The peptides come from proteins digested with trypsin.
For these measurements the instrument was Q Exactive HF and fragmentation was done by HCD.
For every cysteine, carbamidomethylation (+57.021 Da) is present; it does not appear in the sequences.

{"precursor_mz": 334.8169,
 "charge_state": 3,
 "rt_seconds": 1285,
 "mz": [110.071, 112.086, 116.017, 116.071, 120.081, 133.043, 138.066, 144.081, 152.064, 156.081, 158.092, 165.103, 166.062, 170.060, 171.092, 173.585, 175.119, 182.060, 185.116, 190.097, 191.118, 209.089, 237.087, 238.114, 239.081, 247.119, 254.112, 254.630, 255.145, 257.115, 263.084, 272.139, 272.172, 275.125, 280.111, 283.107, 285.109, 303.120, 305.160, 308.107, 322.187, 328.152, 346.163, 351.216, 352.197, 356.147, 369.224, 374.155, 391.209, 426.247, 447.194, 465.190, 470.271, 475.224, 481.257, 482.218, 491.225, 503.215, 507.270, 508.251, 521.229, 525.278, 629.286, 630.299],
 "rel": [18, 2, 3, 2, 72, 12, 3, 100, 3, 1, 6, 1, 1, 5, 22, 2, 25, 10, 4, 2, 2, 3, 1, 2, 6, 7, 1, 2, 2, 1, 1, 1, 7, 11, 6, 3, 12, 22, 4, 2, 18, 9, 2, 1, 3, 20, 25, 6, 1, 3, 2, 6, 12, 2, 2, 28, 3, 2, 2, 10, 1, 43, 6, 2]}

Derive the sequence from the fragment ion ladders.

A neutral mass of 1001.429 Da follows from the precursor at m/z 334.8169 with charge 3+.

y ladder as read from the C-terminus, with water plus a proton (19.018) as the base:
y1 175.119: +156.101 = R
y2 322.187: +147.068 = F
y3 482.218: +160.031 = C(+57.02)
y4 629.286: +147.068 = F
Interval from the last y ion to the full peptide (MH+): 373.15 = an unresolved gap

b fragments, read from the N-terminus, starting with one proton (1.007):
b1 166.062: +165.055 = H with the terminal +27.99
b2 303.120: +137.058 = H
b3 374.155: +71.035 = A
b4 521.229: +147.074 = F
The gap from the last b ion to the whole peptide (MH+, less water) is 463.20, which corresponds to an unresolved gap

[+27.9949]-HHAFCFR is the matched peptide, and its calculated mass is 1001.429 Da.

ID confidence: 85%
Ions assigned:
m/z 120.081: imm. F
m/z 482.218: y3
m/z 175.119: y1
m/z 303.120: b2
m/z 356.147: b3-H2O
m/z 110.071: imm. H
m/z 322.187: y2
m/z 285.109: b2-H2O
m/z 133.043: imm. C(cam)
m/z 275.125: a2
m/z 629.286: y4
m/z 374.155: b3
m/z 158.092: y1-NH3
m/z 465.190: y3-NH3
m/z 280.111: int. FC-CO
m/z 305.160: y2-NH3
m/z 138.066: a1
m/z 152.064: b2²⁺
m/z 308.107: int. FC
m/z 503.215: b4-H2O
m/z 112.086: imm. R-NH3
m/z 346.163: a3
m/z 166.062: b1
m/z 521.229: b4